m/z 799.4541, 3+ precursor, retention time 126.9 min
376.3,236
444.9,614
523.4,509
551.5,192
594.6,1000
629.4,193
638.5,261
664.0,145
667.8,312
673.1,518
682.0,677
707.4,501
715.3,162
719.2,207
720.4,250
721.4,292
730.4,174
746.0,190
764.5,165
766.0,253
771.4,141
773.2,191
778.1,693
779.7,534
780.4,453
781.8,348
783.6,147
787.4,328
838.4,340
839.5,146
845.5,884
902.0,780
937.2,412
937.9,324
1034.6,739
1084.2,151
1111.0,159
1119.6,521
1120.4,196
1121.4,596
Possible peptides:
* [TMT6plex]-EGK[TMT6plex]DVNSSSPVMLAFK[TMT6plex] (confident, 99%)
Calculated mass: 2395.3390 Da
Error: +0.6 ppm
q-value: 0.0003
From protein: Translin-associated protein X (TSNAX, Q99598)
Neutral mass: 2395.340 Da
Fragment assignments: 376.3 -> y1, 444.9 -> b4^2, 523.4 -> y2, 551.5 -> b6^2, 594.6 -> y3, 629.4 -> b8-H2O^2, 638.5 -> b8^2, 682.0 -> b9^2, 707.4 -> y4, 721.4 -> b10-H2O^2, 730.4 -> b10^2, 746.0 -> y12-H2O^2, 771.4 -> b11-NH3^2 or b11-H2O^2, 779.7 -> b11^2, 838.4 -> y5, 839.5 -> y5 M+1, 845.5 -> b12^2, 902.0 -> b13^2, 937.9 -> b14^2 or y6, 1034.6 -> y7

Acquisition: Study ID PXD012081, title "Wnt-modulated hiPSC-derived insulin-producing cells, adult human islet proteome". Origin (species): Homo sapiens. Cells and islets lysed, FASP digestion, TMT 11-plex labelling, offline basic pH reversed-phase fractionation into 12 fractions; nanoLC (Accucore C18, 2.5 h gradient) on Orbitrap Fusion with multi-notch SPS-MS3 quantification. The sample: run type: fraction series; material: hiPSC-derived pancreatic endocrine cells and adult pancreatic islets (mixed in TMT pool); extract: basic pH reversed-phase peptide fraction. Proteins were proteolysed with trypsin. Acquisition details: instrument Orbitrap Fusion, fragmentation CID. The fragment scans are low resolution (about ±0.5 m/z).